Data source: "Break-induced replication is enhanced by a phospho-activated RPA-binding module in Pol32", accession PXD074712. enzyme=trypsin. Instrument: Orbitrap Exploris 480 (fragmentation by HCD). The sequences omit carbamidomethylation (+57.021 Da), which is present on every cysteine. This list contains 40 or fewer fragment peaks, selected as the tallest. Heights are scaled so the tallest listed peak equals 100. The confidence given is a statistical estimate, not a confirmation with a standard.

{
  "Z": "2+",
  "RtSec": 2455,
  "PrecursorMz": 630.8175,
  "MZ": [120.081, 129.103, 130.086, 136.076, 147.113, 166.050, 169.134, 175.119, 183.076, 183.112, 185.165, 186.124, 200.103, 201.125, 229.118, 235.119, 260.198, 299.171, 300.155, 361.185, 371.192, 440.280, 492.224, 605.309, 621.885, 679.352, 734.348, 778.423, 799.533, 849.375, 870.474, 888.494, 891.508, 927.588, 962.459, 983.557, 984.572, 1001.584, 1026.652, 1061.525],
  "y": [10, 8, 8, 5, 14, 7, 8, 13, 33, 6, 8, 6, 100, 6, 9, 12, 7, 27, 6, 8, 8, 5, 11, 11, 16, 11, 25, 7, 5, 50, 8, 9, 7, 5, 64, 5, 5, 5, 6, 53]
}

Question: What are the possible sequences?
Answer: AQVLDELMGER (confidence 0.99)

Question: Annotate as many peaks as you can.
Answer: 175.119 = y1 | 361.185 = y3 | 492.224 = y4 | 605.309 = y5 | 734.348 = y6 | 849.375 = y7 | 962.459 = y8 | 1061.525 = y9 | 200.103 = b2 | 299.171 = b3 | 183.076 = b2-NH3 | 201.125 = internal-LD-CO | 229.118 = internal-LD

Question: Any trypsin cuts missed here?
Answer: There are none.

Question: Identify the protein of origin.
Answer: Polyribonucleotide nucleotidyltransferase (pnp, Q8X9M3, Escherichia coli), residues 362 to 372.

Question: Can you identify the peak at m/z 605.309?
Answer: You are looking at y5 at m/z 605.309, which corresponds to the last 5 residues (LMGER), charge 1+.

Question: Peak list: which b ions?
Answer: b2 and b3.